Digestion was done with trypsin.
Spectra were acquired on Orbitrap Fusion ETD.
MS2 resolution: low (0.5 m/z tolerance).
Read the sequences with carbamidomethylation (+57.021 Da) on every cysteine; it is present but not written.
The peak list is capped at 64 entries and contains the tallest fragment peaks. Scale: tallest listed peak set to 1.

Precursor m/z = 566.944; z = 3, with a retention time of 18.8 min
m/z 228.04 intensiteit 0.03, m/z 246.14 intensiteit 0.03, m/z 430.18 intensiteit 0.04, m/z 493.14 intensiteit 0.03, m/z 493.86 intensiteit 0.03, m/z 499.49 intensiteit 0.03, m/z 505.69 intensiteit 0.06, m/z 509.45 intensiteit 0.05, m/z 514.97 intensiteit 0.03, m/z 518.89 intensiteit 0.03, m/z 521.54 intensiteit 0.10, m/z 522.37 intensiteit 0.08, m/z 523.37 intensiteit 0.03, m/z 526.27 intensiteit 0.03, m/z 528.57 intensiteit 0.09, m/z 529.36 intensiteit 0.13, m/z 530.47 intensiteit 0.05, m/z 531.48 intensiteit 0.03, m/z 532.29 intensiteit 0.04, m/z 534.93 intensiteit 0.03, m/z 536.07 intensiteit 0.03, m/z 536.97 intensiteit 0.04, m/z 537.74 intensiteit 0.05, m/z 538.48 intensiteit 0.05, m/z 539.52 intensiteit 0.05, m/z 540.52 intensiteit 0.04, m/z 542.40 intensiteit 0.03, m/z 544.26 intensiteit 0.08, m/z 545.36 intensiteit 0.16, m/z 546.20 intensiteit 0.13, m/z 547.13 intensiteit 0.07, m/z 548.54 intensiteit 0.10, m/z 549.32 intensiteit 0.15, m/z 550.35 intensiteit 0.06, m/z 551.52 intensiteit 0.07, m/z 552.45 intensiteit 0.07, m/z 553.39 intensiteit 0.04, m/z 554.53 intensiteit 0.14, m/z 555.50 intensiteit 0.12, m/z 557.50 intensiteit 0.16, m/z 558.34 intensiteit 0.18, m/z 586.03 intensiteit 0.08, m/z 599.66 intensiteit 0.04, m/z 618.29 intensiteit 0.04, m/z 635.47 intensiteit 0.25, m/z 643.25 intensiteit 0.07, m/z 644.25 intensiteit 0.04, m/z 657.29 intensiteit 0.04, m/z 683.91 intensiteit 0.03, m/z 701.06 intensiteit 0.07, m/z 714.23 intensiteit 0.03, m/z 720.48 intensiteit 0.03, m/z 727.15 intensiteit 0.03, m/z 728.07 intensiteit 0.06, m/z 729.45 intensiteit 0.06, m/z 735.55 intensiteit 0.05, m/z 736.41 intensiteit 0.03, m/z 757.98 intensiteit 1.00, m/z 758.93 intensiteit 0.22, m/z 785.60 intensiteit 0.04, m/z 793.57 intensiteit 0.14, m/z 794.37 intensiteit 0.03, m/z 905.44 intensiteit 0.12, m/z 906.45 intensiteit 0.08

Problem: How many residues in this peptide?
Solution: 18 amino acid residues.

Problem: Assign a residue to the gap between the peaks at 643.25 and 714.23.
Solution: The separation is 70.98, consistent with alanine (A) at residue mass 71.04.

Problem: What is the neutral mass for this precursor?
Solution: 1697.810 Da, the result of (m/z minus 1.00728) times 3.

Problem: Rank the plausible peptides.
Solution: LAGGMARPCAAGGPADAR
Certainty: near certain

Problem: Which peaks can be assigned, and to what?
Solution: y2 (246.14) | b5 (430.18) | y11 2+ (521.54) | b11 2+ (528.57) | y5 or y17 3+ (529.36) | b12 2+ (557.50) | y13 2+ (635.47) | y7 (643.25) | y7 13C (644.25) | b7 (657.29) | y8 (714.23) | y15 2+ (729.45) | y16 2+ (757.98) | y17 2+ (793.57)

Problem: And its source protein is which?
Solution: Pentraxin-related protein PTX3 (Ptx3, P48759), residues 95 to 112.